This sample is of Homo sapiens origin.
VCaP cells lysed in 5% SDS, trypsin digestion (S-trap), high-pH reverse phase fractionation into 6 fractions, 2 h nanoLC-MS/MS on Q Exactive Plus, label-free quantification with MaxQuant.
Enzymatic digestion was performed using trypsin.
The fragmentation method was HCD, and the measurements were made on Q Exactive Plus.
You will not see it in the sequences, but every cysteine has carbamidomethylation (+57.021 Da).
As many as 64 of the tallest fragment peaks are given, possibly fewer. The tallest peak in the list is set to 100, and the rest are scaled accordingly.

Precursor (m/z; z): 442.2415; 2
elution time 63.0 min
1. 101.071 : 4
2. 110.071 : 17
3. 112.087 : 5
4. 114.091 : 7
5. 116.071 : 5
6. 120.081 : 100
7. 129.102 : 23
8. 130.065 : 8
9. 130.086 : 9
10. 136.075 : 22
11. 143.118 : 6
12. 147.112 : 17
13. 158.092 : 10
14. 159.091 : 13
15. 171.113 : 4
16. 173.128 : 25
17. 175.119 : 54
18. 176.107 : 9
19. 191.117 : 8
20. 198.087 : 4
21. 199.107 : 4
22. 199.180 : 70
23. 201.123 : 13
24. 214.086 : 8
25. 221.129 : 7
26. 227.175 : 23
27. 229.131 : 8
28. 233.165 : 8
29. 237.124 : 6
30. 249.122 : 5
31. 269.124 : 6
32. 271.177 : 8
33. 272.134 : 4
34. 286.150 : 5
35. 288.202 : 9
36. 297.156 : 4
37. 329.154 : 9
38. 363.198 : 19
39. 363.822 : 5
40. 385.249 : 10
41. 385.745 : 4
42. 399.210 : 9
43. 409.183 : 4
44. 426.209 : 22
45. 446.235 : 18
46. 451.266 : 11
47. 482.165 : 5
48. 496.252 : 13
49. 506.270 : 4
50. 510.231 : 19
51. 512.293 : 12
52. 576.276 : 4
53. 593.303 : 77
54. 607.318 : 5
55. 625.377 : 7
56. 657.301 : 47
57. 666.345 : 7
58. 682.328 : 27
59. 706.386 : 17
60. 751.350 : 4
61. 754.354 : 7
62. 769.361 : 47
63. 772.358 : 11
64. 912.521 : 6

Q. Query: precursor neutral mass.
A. 882.468 Da, the result of (m/z minus 1.00728) times 2.

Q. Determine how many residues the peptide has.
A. 7 residues long.

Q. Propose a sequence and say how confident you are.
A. LLFM[Oxidation]TSR 95%

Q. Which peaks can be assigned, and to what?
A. {"175.119": "y1", "363.198": "y3", "510.231": "y4", "657.301": "y5", "329.154": "y5^2", "227.175": "b2", "158.092": "y1-17", "446.235": "y4-64", "593.303": "y5-64", "297.156": "y5-64^2", "706.386": "y6-64", "199.180": "a2", "112.087": "R-17 immonium", "120.081": "F immonium"}

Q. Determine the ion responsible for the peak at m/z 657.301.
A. What appears at m/z 657.301 is y5, namely the last 5 residues (FMTSR), charge 1+.